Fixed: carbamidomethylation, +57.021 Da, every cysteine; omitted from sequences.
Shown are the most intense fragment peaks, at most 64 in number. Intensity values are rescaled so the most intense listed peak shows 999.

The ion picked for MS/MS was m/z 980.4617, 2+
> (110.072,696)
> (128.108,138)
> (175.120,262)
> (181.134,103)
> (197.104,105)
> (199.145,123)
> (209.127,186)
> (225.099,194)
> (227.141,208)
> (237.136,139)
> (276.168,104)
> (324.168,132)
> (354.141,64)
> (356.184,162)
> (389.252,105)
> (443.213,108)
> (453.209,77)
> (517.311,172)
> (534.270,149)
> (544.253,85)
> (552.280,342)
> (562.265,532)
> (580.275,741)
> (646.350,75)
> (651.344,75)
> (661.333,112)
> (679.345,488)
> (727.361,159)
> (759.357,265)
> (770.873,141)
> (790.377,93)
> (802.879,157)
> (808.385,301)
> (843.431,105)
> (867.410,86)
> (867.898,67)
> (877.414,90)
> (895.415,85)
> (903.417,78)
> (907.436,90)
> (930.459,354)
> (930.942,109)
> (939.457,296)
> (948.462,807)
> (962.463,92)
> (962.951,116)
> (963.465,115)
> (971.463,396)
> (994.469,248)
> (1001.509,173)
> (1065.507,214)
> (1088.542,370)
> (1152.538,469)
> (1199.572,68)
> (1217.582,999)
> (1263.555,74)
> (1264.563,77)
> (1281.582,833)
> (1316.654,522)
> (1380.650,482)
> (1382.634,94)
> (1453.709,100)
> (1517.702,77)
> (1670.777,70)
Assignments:
imm(H): 110.072
a1: 128.108
y1: 175.120
internal SH-CO: 197.104
a2: 199.145
b2-H2O: 209.127
internal SH: 225.099
b2: 227.141
internal HV: 237.136
y2: 276.168
internal SHV: 324.168
internal ESH: 354.141
b3: 356.184
y3: 389.252
b4: 443.213
internal ESHV: 453.209
y4: 517.311
a5: 552.280
b5-H2O: 562.265
b5: 580.275
y5: 646.350
b6-H2O: 661.333
b6: 679.345
y13-CH4SO++: 727.361
y13++: 759.357
y14-CH4SO++: 770.873
b7-H2O: 790.377
y14++: 802.879
b7: 808.385
y7-CH4SO: 843.431
b8-H2O: 877.414
b8: 895.415
y7: 907.436
precursor-CH4SO++: 948.462
precursor-H2O++: 971.463
y8: 994.469
y9-CH4SO: 1001.509
y9: 1065.507
y10-CH4SO: 1088.542
y10: 1152.538
y11-CH4SO: 1217.582
y11-NH3: 1264.563
y11: 1281.582
y12-CH4SO: 1316.654
y12: 1380.650
y13-CH4SO: 1453.709
y13: 1517.702
Candidate: (+42.01)-LAESHVESASNM(+15.99)EQLTR
Match probability: 90%
Modified residues: acetylation on the N-terminus and oxidation on M12 | Theoretical neutral mass: 1958.9004 Da | Precursor error: +4.3 ppm | Backbone bonds with an ion: 14 of 16 | From protein: Laminin subunit gamma-2 (LAMC2, Q13753) | Location: 764-780 | Organism: Homo sapiens | Neutral mass: 1958.909 Da

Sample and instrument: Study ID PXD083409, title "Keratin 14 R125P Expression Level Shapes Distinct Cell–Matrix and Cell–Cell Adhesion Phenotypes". Sample: Homo sapiens. Recorded for this sample: material: integrin adhesion complexes from keratinocytes; time: 72 h culture; extract: DTBP-crosslinked integrin adhesion complex isolation, in-gel trypsin digestion. The protein sample was treated with trypsin for digestion. For these measurements the instrument was Q Exactive HF.